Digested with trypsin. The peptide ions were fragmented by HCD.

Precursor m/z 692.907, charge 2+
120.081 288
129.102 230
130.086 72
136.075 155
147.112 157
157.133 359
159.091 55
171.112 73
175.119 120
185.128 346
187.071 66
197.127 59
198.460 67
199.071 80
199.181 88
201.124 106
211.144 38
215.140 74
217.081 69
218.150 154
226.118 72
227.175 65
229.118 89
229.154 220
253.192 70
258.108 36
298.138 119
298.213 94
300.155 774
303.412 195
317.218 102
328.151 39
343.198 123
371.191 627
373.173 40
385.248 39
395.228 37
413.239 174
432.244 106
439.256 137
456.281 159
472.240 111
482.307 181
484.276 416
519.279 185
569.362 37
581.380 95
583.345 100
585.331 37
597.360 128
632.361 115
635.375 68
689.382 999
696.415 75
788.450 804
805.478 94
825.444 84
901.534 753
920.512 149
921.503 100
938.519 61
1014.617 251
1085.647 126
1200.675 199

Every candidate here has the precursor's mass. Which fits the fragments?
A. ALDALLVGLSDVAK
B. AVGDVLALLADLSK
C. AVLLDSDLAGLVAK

A, peptide ALDALLVGLSDVAK. How many b and y ions does each candidate match? 17 for A, 2 for B and 4 for C.

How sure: confident
Annotation: y_1 = 147.112; y_2 = 218.150; y_3 = 317.218; y_4 = 432.244; y_5 = 519.279; y_6 = 632.361; y_7 = 689.382; y_8 = 788.450; y_9 = 901.534; y_10 = 1014.617; y_11 = 1085.647; y_12 = 1200.675; b_2 = 185.128; b_3 = 300.155; b_4 = 371.191; b_5 = 484.276; b_6 = 597.360; y_1-H2O = 129.102; y_1-NH3 = 130.086; y_2-NH3 = 201.124; a_2 = 157.133; a_4 = 343.198; a_5 = 456.281; a_6 = 569.362; int(GL) = 171.112; int(DA) = 187.071; int(LL-CO) = 199.181; int(LL) = 227.175; int(LD) = 229.118; int(ALL) = 298.213; int(GLSD) = 373.173; int(LDAL) = 413.239